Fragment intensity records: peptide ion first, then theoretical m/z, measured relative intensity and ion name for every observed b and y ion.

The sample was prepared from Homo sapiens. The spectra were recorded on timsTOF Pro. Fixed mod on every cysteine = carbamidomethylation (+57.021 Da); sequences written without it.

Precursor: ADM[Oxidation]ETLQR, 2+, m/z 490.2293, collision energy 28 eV
303.178 674 y2, 334.107 562 b3,
416.262 771 y3, 517.309 694 y4,
646.352 1000 y5, 793.387 458 y6

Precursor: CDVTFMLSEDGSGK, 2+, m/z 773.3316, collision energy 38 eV
276.065 449 b2, 291.166 856 y3,
348.188 413 y4, 375.133 216 b3,
463.215 377 y5, 476.181 521 b4,
592.257 611 y6, 623.249 449 b5,
679.289 1000 y7, 754.290 371 b6,
792.373 695 y8, 867.374 311 b7,
923.414 281 y9, 1070.482 258 y10,
1171.530 485 y11

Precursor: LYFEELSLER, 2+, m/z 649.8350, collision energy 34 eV
277.155 369 b2, 417.246 245 y3,
424.223 394 b3, 504.278 697 y4,
617.362 560 y5, 746.404 1000 y6,
875.447 905 y7, 1022.515 880 y8

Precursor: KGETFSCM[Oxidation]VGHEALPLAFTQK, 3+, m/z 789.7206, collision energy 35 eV
275.171 320 y2, 376.219 342 y3,
523.287 265 y4, 594.325 240 y5,
625.768 709 b11++, 627.846 396 y11++,
650.314 262 b6, 690.290 324 b12++,
705.891 313 y13++, 707.409 55 y6,
725.808 1000 b13++, 782.350 324 b14++,
804.461 658 y7, 810.345 273 b7,
830.877 487 b15++, 887.419 262 b16++,
902.940 280 y16++, 917.545 287 y8,
922.937 273 b17++, 957.380 193 b8,
976.474 225 y17++, 988.583 276 y9,
996.471 302 b18++, 1026.998 466 y18++,
1046.995 273 b19++, 1056.449 302 b9,
1111.024 298 b20++, 1113.470 116 b10,
1117.625 225 y10, 1120.030 451 y20++,
1311.706 138 y12

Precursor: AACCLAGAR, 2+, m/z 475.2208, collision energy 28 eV
303.112 663 b3, 303.178 398 y3,
374.215 393 y4, 487.299 725 y5,
647.329 1000 y6, 807.360 551 y7,
878.397 271 y8